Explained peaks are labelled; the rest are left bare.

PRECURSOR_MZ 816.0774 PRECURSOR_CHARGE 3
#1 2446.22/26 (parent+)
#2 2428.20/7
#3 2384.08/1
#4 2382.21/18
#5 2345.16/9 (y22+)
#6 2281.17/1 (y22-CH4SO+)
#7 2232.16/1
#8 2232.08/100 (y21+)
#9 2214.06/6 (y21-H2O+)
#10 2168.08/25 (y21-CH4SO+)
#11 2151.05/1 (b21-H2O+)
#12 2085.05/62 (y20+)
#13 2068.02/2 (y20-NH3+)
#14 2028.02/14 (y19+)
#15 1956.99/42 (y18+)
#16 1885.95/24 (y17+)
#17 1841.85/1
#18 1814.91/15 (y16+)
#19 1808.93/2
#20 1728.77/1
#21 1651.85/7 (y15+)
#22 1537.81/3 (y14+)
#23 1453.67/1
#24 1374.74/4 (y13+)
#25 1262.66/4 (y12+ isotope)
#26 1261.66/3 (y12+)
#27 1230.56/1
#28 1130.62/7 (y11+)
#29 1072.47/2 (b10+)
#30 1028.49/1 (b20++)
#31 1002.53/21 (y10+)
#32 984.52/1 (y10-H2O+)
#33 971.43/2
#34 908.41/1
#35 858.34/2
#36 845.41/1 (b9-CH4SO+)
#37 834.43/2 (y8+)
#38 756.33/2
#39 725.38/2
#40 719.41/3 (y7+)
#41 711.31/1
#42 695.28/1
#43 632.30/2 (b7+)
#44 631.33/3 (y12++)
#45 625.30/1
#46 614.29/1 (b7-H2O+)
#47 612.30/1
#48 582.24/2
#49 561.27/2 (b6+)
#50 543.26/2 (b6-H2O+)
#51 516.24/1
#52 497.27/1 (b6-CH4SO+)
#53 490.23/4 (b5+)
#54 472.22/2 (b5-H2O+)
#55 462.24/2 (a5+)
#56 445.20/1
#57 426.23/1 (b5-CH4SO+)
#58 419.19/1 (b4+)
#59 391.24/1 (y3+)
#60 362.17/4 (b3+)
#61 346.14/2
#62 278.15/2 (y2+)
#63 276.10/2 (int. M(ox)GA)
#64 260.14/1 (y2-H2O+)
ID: TLM(ox)GAAAYNYIMKPADSGALIMK
How sure: 0.99
Modifications: oxidation on M3
Chemical formula: C108H176N26O32S3
Error: -0.1 ppm
Intensity explained: 88%
Cleavages seen: 17 of 22
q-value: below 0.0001
Residues the ladder does not order: P14-A15, S17-L20, M22-K23

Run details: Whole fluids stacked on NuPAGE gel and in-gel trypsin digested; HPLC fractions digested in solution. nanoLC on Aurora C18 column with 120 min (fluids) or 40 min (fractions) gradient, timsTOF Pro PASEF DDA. Protease: trypsin. Instrument: timsTOF Pro.